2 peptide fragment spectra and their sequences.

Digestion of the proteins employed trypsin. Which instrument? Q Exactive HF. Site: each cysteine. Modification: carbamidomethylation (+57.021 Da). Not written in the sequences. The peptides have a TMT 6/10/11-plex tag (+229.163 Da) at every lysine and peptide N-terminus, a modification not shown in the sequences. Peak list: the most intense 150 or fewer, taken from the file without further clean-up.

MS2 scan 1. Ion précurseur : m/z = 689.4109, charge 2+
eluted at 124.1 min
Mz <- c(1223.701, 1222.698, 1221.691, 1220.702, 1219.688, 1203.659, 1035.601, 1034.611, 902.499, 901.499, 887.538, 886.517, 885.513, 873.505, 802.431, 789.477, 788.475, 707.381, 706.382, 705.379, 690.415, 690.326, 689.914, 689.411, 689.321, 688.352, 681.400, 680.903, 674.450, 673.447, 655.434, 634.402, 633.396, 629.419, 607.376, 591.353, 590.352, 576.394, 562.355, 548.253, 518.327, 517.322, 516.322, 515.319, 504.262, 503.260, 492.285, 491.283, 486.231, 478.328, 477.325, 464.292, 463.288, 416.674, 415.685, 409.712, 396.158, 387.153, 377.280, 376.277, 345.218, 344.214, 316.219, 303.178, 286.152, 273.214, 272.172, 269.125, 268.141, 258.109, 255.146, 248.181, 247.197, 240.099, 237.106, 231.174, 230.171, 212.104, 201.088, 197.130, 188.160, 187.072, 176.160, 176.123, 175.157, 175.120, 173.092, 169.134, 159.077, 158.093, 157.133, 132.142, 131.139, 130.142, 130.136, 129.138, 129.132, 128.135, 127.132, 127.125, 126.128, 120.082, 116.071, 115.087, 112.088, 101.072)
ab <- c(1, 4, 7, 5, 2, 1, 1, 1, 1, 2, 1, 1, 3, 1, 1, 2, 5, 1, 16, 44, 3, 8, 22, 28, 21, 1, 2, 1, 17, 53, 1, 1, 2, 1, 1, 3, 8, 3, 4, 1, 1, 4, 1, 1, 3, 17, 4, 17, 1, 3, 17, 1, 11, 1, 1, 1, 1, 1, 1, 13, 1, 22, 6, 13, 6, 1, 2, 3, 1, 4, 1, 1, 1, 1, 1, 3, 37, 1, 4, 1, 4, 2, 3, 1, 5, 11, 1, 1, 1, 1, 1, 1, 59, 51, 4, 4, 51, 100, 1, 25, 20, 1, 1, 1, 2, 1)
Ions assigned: 120.082 = imm(F) | 126.128 = reporter | 127.125 = reporter | 127.132 = reporter | 128.135 = reporter | 129.132 = reporter | 129.138 = reporter | 130.136 = reporter | 130.142 = reporter | 131.139 = reporter | 132.142 = reporter 13C | 169.134 = internal-PV-CO | 197.130 = internal-PV | 230.171 = tag ion | 231.174 = tag ion 13C | 316.219 = a1+ | 344.214 = b1+ | 345.218 = b1+ 13C | 376.277 = y1+ | 377.280 = y1+ 13C | 463.288 = a2+ | 464.292 = a2+ 13C | 477.325 = y2+ | 478.328 = y2+ 13C | 491.283 = b2+ | 492.285 = b2+ 13C | 562.355 = a3+ | 576.394 = y3+ | 590.352 = b3+ | 591.353 = b3+ 13C | 655.434 = y4-H2O+ | 673.447 = y4+ | 674.450 = y4+ 13C | 680.903 = p-NH3++ | 689.411 = p++ | 689.914 = p++ 13C | 690.415 = p++ 13C2 | 705.379 = b4+ | 706.382 = b4+ 13C | 707.381 = b4+ 13C2 | 788.475 = y5+ | 789.477 = y5+ 13C | 802.431 = b5+ | 873.505 = a6+ | 887.538 = y6+ | 901.499 = b6+ | 902.499 = b6+ 13C | 1034.611 = y7+
Leading candidate: NFVDPVTK, 0.99

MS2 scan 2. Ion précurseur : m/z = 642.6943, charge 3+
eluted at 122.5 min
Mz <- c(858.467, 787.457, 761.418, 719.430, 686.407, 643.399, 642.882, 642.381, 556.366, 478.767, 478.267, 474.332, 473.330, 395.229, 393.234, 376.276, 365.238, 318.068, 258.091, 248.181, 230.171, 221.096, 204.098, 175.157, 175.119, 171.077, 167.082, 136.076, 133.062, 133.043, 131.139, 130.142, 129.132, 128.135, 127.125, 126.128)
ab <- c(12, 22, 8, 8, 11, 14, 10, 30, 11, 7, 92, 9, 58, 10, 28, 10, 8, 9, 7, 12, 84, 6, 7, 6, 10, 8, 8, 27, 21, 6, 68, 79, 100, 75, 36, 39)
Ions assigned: 126.128 = reporter | 127.125 = reporter | 128.135 = reporter | 129.132 = reporter | 130.142 = reporter | 131.139 = reporter | 133.043 = imm(C(cam)) | 136.076 = imm(Y) | 230.171 = tag ion | 258.091 = internal-PC | 365.238 = a1+ | 376.276 = y1+ | 393.234 = b1+ | 395.229 = internal-PPVT | 473.330 = y2+ | 474.332 = y2+ 13C | 478.267 = y6++ | 478.767 = y6++ 13C | 686.407 = b4+ | 761.418 = y4+ | 787.457 = b5+ | 858.467 = y5+
Leading candidate: YPPVTPSPPCQPK, 0.98